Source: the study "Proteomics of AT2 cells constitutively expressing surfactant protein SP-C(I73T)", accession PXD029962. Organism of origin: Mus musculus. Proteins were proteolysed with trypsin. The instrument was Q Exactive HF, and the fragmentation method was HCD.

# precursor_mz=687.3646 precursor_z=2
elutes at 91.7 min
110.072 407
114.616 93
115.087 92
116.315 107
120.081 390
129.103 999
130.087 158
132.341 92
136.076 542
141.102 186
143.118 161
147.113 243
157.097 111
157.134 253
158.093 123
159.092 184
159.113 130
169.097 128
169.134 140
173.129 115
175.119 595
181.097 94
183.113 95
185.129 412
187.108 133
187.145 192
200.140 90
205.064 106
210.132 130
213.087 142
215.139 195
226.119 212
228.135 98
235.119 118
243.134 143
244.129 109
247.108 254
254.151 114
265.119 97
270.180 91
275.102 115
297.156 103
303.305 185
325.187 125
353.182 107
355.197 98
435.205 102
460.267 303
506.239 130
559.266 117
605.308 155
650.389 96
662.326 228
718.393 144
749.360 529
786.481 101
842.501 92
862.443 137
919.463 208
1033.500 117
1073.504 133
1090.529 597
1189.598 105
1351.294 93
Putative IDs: {"LAVGNGLSSDVWR": "99%"}
Formula: C60H96N18O19
Monoisotopic mass: 1372.7099 Da
Matched intensity: 33%
Cleavages seen: 9 of 12
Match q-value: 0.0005
Protein: Long-chain fatty acid transport protein 6 (Slc27a6, E9Q9W4)
Taxon: Mus musculus
Residues whose order the peaks leave open: L1-A2, S9-D10, V11-W12
Peak labels: 157.13 [a2]; 158.09 [y1-NH3]; 159.09 [Imm-W]; 175.12 [y1]; 185.13 [b2]; 228.14 [int AVG]; 460.27 [y3]; 662.33 [y5]; 749.36 [y6]; 862.44 [y7]; 919.46 [y8]; 1033.50 [y9]; 1073.50 [y10-NH3]; 1090.53 [y10]; 1189.60 [y11]